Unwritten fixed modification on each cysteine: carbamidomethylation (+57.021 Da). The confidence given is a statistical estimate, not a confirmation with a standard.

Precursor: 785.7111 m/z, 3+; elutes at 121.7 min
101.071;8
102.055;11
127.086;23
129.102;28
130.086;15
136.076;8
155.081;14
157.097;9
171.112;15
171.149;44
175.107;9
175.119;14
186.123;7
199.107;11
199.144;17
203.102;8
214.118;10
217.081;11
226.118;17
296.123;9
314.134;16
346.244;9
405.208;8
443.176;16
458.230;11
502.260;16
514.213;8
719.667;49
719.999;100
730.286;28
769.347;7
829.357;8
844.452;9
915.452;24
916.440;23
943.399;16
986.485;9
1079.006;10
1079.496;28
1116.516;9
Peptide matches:
- VVPTDEATDVNVEAPQNDDKAK (prob. 0.60)
Neutral mass: 2354.111 Da
Fragment matches:
101.071;8 imm(Q)
102.055;11 imm(E)
127.086;23 unknown
129.102;28 y1-18
130.086;15 y1-17
136.076;8 unknown
155.081;14 unknown
157.097;9 unknown
171.112;15 unknown
171.149;44 a2
175.107;9 unknown
175.119;14 unknown
186.123;7 unknown
199.107;11 unknown
199.144;17 b2
203.102;8 unknown
214.118;10 unknown
217.081;11 unknown
226.118;17 unknown
296.123;9 internal PTD-18
314.134;16 internal PTD
346.244;9 y3
405.208;8 unknown
443.176;16 internal PTDE
458.230;11 y8^2
502.260;16 unknown
514.213;8 internal PTDEA
719.667;49 y20^3
719.999;100 y20^3 M+1
730.286;28 unknown
769.347;7 unknown
829.357;8 unknown
844.452;9 unknown
915.452;24 y8
916.440;23 unknown
943.399;16 unknown
986.485;9 y9
1079.006;10 y20^2
1079.496;28 unknown
1116.516;9 unknown

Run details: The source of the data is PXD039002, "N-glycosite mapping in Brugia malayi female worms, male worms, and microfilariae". The sample was taken from Brugia malayi. Digestion: trypsin. Recorded on Q Exactive.